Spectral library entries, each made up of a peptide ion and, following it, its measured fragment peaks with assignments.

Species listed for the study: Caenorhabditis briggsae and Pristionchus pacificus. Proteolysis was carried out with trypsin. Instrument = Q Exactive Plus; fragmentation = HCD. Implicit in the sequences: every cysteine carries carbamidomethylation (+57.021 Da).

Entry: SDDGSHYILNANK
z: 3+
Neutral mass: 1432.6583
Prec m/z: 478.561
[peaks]
110.072 <37%> "imm(H)"
115.051 <25%>
120.081 <29%>
127.087 <23%>
129.102 <84%> "y1-H2O"
130.087 <21%> "y1-NH3"
131.081 <18%> "y2^2+"
134.993 <9%>
136.076 <36%> "imm(Y)"
147.113 <43%> "y1"
157.061 <97%>
157.134 <10%>
175.072 <76%> "a2"
175.119 <13%>
183.150 <7%>
187.144 <10%>
199.181 <71%> "internal IL-CO"
201.124 <9%>
203.066 <73%> "b2"
221.129 <8%>
226.119 <16%>
227.176 <28%> "internal IL"
228.135 <10%> "internal LN"
229.118 <10%>
244.130 <11%> "y2-NH3"
261.156 <15%> "y2"
305.184 <14%>
318.092 <7%> "b3"
332.193 <11%> "y3"
345.187 <7%>
397.147 <8%> "internal DGSH"
422.201 <14%>
446.235 <18%> "y4"
480.258 <9%>
486.767 <26%> "y8^2+"
530.279 <9%> "y9^2+"
542.288 <7%> "y5-NH3"
558.795 <54%> "y10^2+"
559.307 <41%>
560.208 <10%>
583.272 <17%>
585.372 <7%>
607.300 <13%> "y11-H2O^2+"
607.800 <16%> "y11-NH3^2+"
616.308 <100%> "y11^2+"
627.266 <7%>
664.814 <15%> "y12-H2O^2+"
665.315 <19%> "y12-NH3^2+"
666.313 <26%>
672.401 <19%> "y6"
673.821 <58%> "y12^2+"
692.309 <10%>
714.298 <9%>
730.299 <45%>
731.313 <13%>
779.385 <8%>
801.449 <8%>
835.464 <21%> "y7"
843.386 <18%>
875.358 <7%> "b8"
900.409 <7%>
901.411 <9%>
971.451 <8%>
1086.474 <9%>
END
Posterior probability: 0.99

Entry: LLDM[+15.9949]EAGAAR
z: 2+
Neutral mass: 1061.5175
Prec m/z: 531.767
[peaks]
84.045 <3%> "imm(E-H2O)"
84.081 <12%>
86.097 <100%> "imm(L/I)"
88.040 <3%> "imm(D)"
101.071 <6%>
102.055 <3%> "imm(E)"
110.071 <5%>
120.081 <6%>
129.094 <3%>
129.102 <24%>
130.087 <7%>
131.118 <4%>
136.076 <4%>
147.113 <13%>
155.118 <2%>
171.076 <3%>
171.113 <4%>
173.129 <5%>
175.120 <14%> "y1"
182.045 <3%>
187.144 <3%>
189.087 <3%>
199.181 <56%> "a2"
201.124 <3%>
207.113 <3%>
209.092 <5%>
215.139 <2%>
226.119 <2%>
227.176 <19%> "b2"
246.156 <3%> "y2"
252.134 <5%>
257.161 <3%>
258.144 <4%>
263.070 <6%> "internal DM[+15.9949]"
275.172 <2%>
333.178 <4%>
342.203 <5%> "b3"
345.224 <14%>
361.168 <7%> "y7^2+"
374.215 <12%> "y4"
386.685 <4%> "y8-CH4SO^2+"
392.111 <3%> "internal DM[+15.9949]E"
418.684 <9%> "y8^2+"
445.252 <17%> "y5"
460.757 <3%>
475.228 <11%> "y9^2+"
499.769 <7%> "precursor-CH4SO^2+"
509.770 <3%>
514.264 <5%>
522.273 <6%>
522.778 <6%>
523.261 <2%>
523.765 <6%>
574.296 <15%> "y6"
657.329 <5%> "y7-CH4SO"
665.357 <3%>
673.327 <3%>
721.331 <7%> "y7"
772.358 <17%> "y8-CH4SO"
789.358 <5%>
792.421 <6%>
821.405 <3%>
836.357 <36%> "y8"
949.417 <5%>
END
Posterior probability: 0.99

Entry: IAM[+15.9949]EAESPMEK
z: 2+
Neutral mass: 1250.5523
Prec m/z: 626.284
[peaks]
87.101 <7%>
96.468 <11%>
110.072 <6%>
120.048 <21%>
129.102 <24%> "y1-H2O"
130.087 <10%> "y1-NH3"
136.076 <19%>
138.055 <26%>
143.118 <9%>
147.113 <36%> "y1"
155.082 <8%>
157.134 <66%> "a2"
171.113 <10%>
175.119 <7%>
185.129 <78%> "b2"
202.053 <15%>
219.080 <36%> "internal AM[+15.9949]"
235.144 <28%>
239.095 <6%>
242.150 <9%>
249.090 <13%> "internal M[+15.9949]E-CO"
258.146 <7%> "y2-H2O"
259.076 <7%> "internal M[+15.9949]E-H2O"
263.140 <9%>
268.167 <8%> "b3-CH4SO"
276.156 <15%> "y2"
277.085 <29%> "internal M[+15.9949]E"
332.164 <33%> "b3"
348.122 <38%> "internal AM[+15.9949]E"
358.144 <7%> "internal PME"
419.158 <14%> "internal AM[+15.9949]EA"
461.207 <16%> "b4"
493.923 <6%>
502.224 <48%> "y9-CH4SO^2+"
504.249 <64%> "y4"
516.214 <15%>
525.218 <8%> "y9-H2O^2+"
525.712 <14%> "y9-NH3^2+"
532.246 <9%> "b5"
534.224 <88%> "y9^2+"
537.744 <27%> "y10-CH4SO^2+"
548.205 <6%>
560.737 <7%> "y10-H2O^2+"
569.742 <35%> "y10^2+"
583.799 <9%>
585.283 <9%>
586.276 <8%>
591.280 <51%> "y5"
594.285 <48%> "precursor-CH4SO^2+"
595.274 <7%>
595.769 <8%>
597.300 <8%>
672.949 <6%>
702.311 <9%> "y6-H2O"
720.323 <61%> "y6"
791.361 <85%> "y7"
902.394 <14%> "y8-H2O"
920.404 <100%> "y8"
988.468 <9%>
1003.441 <25%> "y9-CH4SO"
1067.440 <46%> "y9"
1069.427 <6%>
1074.475 <11%> "y10-CH4SO"
1138.476 <34%> "y10"
END
Posterior probability: 0.99

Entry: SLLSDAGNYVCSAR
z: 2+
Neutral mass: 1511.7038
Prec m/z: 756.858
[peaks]
120.081 <3%>
129.103 <2%>
133.271 <2%>
133.283 <3%>
147.113 <2%>
159.077 <2%> "internal SA"
173.129 <60%> "a2"
175.119 <8%> "y1"
185.165 <4%>
187.090 <6%>
201.124 <100%> "b2"
203.066 <2%> "internal SD"
213.160 <3%>
227.175 <2%> "internal LL"
235.093 <7%>
246.157 <5%> "y2"
263.089 <3%>
269.186 <5%>
274.103 <2%> "internal SDA"
298.140 <5%> "internal LSD-H2O"
314.207 <24%> "b3"
316.150 <11%> "internal LSD"
333.188 <11%> "y3"
362.203 <3%>
383.229 <3%> "b4-H2O"
385.172 <3%>
387.187 <5%> "internal LSDA"
401.241 <5%> "b4"
456.207 <4%>
480.246 <3%>
493.219 <30%> "y4"
498.256 <5%> "b5-H2O"
500.787 <14%>
516.266 <4%> "b5"
556.741 <2%> "y10^2+"
559.308 <2%> "a6"
569.294 <4%> "b6-H2O"
587.303 <3%> "b6"
592.289 <23%> "y5"
604.338 <3%>
647.797 <4%> "y12-H2O^2+"
656.803 <9%> "y12^2+"
747.842 <4%>
869.396 <15%> "y7"
878.429 <2%>
903.425 <2%> "b9-H2O"
904.416 <2%>
909.383 <2%> "y8-NH3"
921.426 <3%> "b9"
926.415 <55%> "y8"
991.511 <2%>
997.453 <31%> "y9"
1000.568 <5%>
1048.515 <3%>
1049.517 <4%>
1112.481 <31%> "y10"
1114.471 <3%>
1181.502 <4%> "y11-H2O"
1182.489 <5%> "y11-NH3"
1199.513 <67%> "y11"
1209.496 <2%>
1248.626 <3%>
1249.634 <6%>
1312.593 <16%> "y12"
END
Posterior probability: 0.99